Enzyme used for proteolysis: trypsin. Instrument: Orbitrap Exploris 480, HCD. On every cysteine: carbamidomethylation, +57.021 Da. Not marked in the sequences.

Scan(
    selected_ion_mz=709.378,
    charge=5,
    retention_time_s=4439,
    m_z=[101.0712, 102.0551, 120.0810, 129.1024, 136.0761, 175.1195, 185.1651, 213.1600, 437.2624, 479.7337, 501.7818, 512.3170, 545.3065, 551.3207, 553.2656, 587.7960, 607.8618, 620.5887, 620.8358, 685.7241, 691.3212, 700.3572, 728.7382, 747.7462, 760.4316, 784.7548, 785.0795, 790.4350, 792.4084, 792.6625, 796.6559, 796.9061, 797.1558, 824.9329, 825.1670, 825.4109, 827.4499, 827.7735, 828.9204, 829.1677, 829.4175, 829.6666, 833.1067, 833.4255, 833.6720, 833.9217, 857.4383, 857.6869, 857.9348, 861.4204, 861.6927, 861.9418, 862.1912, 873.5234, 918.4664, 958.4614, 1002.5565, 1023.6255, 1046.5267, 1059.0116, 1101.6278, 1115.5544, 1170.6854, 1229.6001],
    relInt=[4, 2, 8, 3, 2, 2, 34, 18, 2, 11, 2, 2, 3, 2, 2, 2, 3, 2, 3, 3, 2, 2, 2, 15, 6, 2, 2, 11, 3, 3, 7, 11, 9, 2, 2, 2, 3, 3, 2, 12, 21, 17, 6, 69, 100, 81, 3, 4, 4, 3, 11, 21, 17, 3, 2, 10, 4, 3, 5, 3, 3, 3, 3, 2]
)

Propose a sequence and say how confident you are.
{"VLFSREEGQQQGEQRLQESVIVEISKEQIR": "99%"}

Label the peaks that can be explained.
[(101.07, "immonium Q"), (102.06, "immonium E"), (120.08, "immonium F"), (175.12, "y1"), (185.17, "a2"), (213.16, "b2"), (437.26, "y7++"), (501.78, "y8++"), (545.31, "y4"), (551.32, "y9++"), (587.80, "b10++"), (607.86, "y10++"), (685.72, "y17+++"), (728.74, "y18+++"), (747.75, "y19+++"), (760.43, "y6"), (790.44, "y20+++"), (833.11, "y21+++"), (873.52, "y7"), (918.47, "b8"), (1002.56, "y8"), (1046.53, "b9"), (1101.63, "y9"), (1115.55, "b19++")]

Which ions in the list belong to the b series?
b2, b8, b9, b10 and b19.

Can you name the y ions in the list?
y1, y4, y6, y7, y8, y9, y10, y17, y18, y19, y20 and y21.

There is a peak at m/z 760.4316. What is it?
What appears at m/z 760.4316 is y6, namely the last 6 residues (SKEQIR), charge 1+.